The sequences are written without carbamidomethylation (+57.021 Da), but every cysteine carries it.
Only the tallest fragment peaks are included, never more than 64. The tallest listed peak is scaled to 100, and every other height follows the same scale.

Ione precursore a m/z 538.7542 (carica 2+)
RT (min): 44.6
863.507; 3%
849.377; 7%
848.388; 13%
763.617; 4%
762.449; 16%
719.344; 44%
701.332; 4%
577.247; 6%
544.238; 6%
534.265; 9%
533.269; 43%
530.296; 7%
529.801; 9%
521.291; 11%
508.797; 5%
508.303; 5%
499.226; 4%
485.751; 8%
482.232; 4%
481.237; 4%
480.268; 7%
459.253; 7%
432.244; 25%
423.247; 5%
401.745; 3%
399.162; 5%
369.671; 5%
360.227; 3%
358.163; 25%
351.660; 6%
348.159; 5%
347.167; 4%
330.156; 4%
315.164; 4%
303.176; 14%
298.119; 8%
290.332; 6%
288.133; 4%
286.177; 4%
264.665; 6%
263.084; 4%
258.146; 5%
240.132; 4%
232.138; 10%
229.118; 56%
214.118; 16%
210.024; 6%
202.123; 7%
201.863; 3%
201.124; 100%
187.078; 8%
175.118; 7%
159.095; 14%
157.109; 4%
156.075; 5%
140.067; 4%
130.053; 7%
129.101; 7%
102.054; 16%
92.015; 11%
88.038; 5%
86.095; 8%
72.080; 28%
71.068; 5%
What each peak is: 175.12 y1 +R, 232.14 y2 +G, 303.18 y3 +A, 533.27 y5 +TE, 719.34 y6 +W, 848.39 y7 +E, 481.24 y8²⁺ +L, 229.12 b2 +DL, 358.16 b3 +E, 544.24 b4 +W, 157.11 y1-H2O, 701.33 y6-H2O, 351.66 y6-NH3²⁺, 88.04 a1, 201.12 a2, 288.13 WT internal, 86.10 L/I immonium, 102.05 E immonium
Putative peptide: DLEWTEAGR
Reliability: 99%
Next best: n/a
Calculated monoisotopic mass: 1075.4934 Da | Share of listed intensity explained: 52% | Bond coverage: 7 of 8 | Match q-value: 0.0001 | From protein: Large ribosomal subunit protein eL24 (rpl24A, I3R867) | Residues: 49-57 | Species: Haloferax mediterranei

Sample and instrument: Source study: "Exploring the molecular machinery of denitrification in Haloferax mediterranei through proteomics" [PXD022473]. The sample was sourced from Haloferax mediterranei ATCC 33500. The proteins underwent trypsin digestion. Fragmentation was done with CID.